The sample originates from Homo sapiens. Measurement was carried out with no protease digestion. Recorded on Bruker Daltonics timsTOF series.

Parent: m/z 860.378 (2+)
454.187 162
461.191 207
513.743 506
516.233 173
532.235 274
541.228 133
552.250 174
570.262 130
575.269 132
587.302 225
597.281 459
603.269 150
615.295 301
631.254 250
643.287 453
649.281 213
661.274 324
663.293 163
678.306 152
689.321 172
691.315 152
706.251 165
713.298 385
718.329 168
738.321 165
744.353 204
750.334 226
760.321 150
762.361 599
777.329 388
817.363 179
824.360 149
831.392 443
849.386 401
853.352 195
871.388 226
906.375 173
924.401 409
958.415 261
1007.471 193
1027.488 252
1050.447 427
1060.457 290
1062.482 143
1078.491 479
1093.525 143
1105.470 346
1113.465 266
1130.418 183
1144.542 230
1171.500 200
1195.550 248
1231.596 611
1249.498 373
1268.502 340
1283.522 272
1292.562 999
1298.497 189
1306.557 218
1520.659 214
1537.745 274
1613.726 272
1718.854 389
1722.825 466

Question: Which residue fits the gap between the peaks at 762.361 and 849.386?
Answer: That is a gap of 87.025, so it matches serine (S) (residue mass 87.032).

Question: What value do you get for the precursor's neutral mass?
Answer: 1718.741 Da, from (m/z − 1.00728) × 2.

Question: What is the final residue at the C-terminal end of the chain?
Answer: Tyrosine (Y)

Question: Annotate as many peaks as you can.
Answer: y4 (454.187), b5 (516.233), y5 (541.228), a6 (587.302), b6-H2O (597.281), b6 (615.295), y7 (713.298), b7-H2O (744.353), b7 (762.361), b8-H2O (831.392), b8 (849.386), y9-H2O (853.352), y9 (871.388), y10 (958.415), b10 (1007.471), b11-H2O (1060.457), b11 (1078.491), y11 (1105.470), b16-H2O (1520.659)

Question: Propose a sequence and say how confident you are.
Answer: AELDSVFSSAATSSNAY (confidence 0.99)

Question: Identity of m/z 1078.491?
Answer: m/z 1078.491 represents b11, namely the first 11 residues (AELDSVFSSAA), charge 1+.

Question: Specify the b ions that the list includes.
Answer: b5, b6, b7, b8, b10 and b11.

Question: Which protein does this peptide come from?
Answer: Arf-GAP domain and FG repeat-containing protein 1 (AGFG1, P52594), residues 378 to 394.